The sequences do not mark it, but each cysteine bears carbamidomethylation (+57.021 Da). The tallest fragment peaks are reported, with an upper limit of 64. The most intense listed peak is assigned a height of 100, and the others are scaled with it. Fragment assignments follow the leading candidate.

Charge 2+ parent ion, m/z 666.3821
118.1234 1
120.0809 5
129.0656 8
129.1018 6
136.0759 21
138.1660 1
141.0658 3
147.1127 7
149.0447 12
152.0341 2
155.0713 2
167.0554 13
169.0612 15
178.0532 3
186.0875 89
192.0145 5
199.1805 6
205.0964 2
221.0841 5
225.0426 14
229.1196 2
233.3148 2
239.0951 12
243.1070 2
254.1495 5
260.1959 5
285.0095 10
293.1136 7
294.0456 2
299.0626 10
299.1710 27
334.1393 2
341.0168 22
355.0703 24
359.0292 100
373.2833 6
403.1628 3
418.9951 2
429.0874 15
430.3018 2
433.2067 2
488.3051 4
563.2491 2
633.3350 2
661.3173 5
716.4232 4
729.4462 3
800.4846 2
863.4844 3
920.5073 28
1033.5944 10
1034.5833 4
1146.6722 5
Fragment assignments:
immonium F	120.0809
y1-H2O	129.1018
y1	147.1127
b2-NH3	169.0612
b2	186.0875
y2	260.1959
b3	299.1710
internal GFE	334.1393
y3	373.2833
internal GFEV	433.2067
y4	488.3051
y6	716.4232
y7	863.4844
y8	920.5073
y9	1033.5944
y10	1146.6722
Interpretation: GQIIGFEVDLLK - high
Mods: none; Calculated mass: 1330.7497 Da; Share of listed intensity explained: 39%; Cleavages seen: 9 of 11; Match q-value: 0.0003; Residues whose order the peaks leave open: G1-Q2, E7-V8

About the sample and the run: The protease here was trypsin. The peptides were measured on Orbitrap Fusion. Peaks come from MaxQuant's processed lists, in which most multiply charged fragments are given as 1+.